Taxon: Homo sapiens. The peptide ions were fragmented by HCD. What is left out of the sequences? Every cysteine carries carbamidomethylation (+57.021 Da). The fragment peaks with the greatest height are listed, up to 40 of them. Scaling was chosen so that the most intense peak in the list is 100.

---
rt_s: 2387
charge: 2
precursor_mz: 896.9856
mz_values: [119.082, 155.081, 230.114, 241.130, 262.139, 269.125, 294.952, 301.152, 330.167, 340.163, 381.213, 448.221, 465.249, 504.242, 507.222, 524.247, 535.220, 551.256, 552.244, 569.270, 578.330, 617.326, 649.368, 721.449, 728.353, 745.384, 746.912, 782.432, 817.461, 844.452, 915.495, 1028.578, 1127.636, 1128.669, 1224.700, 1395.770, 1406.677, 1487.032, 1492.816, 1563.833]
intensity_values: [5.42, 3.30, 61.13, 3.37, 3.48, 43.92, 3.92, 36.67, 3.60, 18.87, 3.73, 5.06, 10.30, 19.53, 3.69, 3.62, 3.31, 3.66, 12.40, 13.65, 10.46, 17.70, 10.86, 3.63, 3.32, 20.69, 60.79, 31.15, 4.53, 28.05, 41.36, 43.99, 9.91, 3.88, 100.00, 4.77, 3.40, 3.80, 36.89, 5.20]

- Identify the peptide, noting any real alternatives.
  TQAPGNPVLAVQINQDK
P(correct): 0.99

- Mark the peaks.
  1224.700 y11, 230.114 b2, 746.912 y14^2, 1028.578 y9, 269.125 internal PGN, 915.495 y8, 1492.816 y14, 301.152 b3, 782.432 y15^2, 844.452 y7, 745.384 y6, 504.242 y4, 340.163 internal APGN, 617.326 y5, 569.270 b6, 552.244 b6-17, 578.330 internal PGNPVL, 465.249 internal PGNPV, 1127.636 y10, 1395.770 y13, 551.256 b6-18, 262.139 y2, 728.353 y6-17, 155.081 internal PG

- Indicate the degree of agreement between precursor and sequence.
  Using the theoretical m/z of 896.9812, one obtains an error of +4.9 ppm.

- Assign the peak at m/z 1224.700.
  Identity of m/z 1224.700: y11 - the last 11 residues (PVLAVQINQDK), charge 1+.

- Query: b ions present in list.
  b2, b3 and b6.

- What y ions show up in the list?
  y2, y4, y5, y6, y7, y8, y9, y10, y11, y13, y14 and y15.